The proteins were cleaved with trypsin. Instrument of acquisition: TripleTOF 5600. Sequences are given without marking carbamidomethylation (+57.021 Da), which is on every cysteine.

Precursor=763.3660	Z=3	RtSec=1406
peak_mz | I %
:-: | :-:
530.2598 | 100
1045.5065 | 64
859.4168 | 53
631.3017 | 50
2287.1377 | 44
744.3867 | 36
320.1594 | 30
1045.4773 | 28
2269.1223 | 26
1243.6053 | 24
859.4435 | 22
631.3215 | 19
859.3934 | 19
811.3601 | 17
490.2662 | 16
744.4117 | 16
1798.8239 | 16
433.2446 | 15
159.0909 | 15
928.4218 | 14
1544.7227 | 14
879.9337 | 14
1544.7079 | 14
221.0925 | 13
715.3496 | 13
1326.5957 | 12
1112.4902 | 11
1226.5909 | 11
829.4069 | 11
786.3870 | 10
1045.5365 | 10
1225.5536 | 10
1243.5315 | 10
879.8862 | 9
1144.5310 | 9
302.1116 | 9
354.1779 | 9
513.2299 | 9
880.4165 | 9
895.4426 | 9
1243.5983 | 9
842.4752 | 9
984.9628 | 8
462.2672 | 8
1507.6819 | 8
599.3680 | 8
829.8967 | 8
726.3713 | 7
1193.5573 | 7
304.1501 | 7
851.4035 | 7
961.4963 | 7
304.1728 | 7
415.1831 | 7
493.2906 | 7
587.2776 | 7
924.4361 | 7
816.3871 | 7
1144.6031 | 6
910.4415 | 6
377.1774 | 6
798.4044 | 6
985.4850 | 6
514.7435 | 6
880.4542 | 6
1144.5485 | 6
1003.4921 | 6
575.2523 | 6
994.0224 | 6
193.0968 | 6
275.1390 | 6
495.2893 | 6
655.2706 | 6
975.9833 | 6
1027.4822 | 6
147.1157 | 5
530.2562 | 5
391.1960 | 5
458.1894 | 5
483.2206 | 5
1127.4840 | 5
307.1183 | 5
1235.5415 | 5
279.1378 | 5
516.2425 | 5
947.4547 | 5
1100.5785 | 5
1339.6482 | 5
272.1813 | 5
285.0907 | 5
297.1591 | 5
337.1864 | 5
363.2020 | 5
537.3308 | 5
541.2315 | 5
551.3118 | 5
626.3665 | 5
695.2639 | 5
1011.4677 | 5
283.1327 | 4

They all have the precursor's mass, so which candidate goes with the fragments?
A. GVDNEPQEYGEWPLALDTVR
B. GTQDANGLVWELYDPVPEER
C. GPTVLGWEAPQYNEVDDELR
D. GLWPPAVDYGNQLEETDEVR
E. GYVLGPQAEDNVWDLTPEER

Answer: E, GYVLGPQAEDNVWDLTPEER. Count of matched b and y ions: 2 for A, 2 for B, 0 for C, 0 for D and 17 for E.

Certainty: secure
Ions assigned: [(530.2562, "y4"), (631.3017, "y5 +T"), (744.3867, "y6 +L"), (859.4168, "y7 +D"), (1045.5065, "y8 +W"), (1144.5485, "y9 +V"), (851.4035, "y14++"), (1798.8239, "y15 +P"), (928.4218, "y16++ +G"), (984.9628, "y17++ +L"), (221.0925, "b2 +GY"), (320.1594, "b3 +V"), (433.2446, "b4 +L"), (490.2662, "b5 +G"), (1144.5310, "b11"), (1243.5983, "b12 +V"), (1544.7079, "b14 +WD"), (513.2299, "y4-NH3"), (726.3713, "y6-H2O"), (1027.4822, "y8-H2O"), (514.7435, "y8-NH3++"), (1127.4840, "b11-NH3"), (1226.5909, "b12-NH3"), (193.0968, "a2"), (354.1779, "internal GPQA"), (458.1894, "internal EDNV"), (516.2425, "internal WDLT"), (655.2706, "internal PQAEDN"), (159.0909, "W immonium")]